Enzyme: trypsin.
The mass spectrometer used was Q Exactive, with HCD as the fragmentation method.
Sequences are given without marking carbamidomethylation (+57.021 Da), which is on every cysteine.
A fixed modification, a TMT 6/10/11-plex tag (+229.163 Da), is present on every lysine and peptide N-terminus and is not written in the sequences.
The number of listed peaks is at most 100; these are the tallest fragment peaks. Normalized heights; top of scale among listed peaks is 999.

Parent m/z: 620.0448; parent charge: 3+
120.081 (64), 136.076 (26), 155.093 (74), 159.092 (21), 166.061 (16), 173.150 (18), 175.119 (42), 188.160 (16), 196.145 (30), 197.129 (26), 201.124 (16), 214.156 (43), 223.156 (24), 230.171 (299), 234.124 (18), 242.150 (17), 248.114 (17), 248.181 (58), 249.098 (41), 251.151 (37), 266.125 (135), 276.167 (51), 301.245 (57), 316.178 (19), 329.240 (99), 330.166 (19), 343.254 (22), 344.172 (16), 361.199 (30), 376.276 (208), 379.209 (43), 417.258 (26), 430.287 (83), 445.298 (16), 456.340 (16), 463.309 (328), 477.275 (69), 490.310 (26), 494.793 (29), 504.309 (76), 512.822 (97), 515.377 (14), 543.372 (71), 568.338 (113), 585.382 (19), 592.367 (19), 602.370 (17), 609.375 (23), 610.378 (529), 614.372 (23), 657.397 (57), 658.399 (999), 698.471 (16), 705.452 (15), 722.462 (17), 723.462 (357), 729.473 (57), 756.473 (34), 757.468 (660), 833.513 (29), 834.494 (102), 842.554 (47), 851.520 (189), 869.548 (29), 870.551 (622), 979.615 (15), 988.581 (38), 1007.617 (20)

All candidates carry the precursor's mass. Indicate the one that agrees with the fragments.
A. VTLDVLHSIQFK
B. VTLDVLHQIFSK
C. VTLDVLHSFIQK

Answer: B

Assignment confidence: 0.99
Fragment ions: 658.399 is b4, 757.468 is b5, 870.551 is b6, 610.378 is y3, 723.462 is y4, 463.309 is y2, 230.171 is tag ion, 376.276 is y1, 851.520 is y5, 266.125 is internal HQ, 568.338 is b8^2, 834.494 is y5-17, 329.240 is b1, 430.287 is b2, 504.309 is b7^2, 543.372 is b3, 120.081 is Imm-F, 301.245 is a1, 729.473 is a5, 842.554 is a6, 379.209 is internal LHQ, 214.156 is internal QI-28, 988.581 is y6, 251.151 is internal LH, 494.793 is y6^2, 833.513 is y5-18, 417.258 is y5-18^2, 223.156 is y2-18^2, 614.372 is p-17^3, 1007.617 is b7, 592.367 is y3-18, 330.166 is internal TLD, 242.150 is internal QI, 445.298 is y2-18, 979.615 is a7, 705.452 is y4-18, 515.377 is a3